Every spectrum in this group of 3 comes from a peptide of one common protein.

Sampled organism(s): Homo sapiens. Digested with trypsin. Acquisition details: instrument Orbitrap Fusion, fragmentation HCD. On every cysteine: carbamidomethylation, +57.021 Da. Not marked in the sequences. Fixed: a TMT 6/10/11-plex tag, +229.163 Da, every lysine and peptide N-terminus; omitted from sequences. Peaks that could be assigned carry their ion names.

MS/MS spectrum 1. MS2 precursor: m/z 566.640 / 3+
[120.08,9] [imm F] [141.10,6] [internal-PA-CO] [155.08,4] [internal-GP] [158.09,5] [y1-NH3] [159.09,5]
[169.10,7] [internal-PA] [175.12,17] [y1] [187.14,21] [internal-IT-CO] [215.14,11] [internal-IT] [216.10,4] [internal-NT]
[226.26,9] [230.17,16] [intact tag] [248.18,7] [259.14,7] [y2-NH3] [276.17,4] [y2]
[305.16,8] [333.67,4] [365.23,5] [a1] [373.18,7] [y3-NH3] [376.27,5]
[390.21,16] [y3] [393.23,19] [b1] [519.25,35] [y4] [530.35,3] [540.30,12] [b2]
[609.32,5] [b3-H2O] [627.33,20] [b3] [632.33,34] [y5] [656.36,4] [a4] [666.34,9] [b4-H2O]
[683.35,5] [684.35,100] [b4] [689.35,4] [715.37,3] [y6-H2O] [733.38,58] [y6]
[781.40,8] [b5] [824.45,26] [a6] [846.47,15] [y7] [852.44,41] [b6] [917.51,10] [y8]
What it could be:
1. YFSGPAITLENTR (0.99)

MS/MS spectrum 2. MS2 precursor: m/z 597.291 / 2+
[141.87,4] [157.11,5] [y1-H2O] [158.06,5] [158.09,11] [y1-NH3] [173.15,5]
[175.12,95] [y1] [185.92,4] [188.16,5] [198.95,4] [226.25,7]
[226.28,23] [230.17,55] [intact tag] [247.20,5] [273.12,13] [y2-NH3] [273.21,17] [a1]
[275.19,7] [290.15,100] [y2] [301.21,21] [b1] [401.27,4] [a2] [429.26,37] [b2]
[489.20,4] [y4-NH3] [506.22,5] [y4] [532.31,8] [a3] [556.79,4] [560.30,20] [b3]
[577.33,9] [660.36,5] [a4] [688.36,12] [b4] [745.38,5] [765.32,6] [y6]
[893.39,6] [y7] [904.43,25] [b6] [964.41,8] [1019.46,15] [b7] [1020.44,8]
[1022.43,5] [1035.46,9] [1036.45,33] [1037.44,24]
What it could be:
1. AQMQTDDR (0.99)

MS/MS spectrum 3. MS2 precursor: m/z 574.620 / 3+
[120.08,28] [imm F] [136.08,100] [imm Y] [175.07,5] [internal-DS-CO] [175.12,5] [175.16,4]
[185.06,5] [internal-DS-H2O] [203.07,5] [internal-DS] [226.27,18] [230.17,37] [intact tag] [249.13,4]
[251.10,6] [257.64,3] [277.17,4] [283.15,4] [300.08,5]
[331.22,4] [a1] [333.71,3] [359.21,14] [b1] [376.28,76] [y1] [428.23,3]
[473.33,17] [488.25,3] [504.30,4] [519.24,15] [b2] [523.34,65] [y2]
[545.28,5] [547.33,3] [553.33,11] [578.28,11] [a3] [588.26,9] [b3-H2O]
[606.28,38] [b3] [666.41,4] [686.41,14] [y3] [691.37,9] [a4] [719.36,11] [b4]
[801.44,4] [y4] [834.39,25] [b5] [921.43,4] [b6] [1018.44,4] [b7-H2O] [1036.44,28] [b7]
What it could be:
1. ECSLDSDYFK (0.99)

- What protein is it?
  Ubiquitin conjugation factor E4 B (UBE4B, O95155).

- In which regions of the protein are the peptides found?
  ECSLDSDYFK (533-542), YFSGPAITLENTR (611-623), AQMQTDDR (672-679).

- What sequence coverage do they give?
  Coverage 2% (31/1302 residues).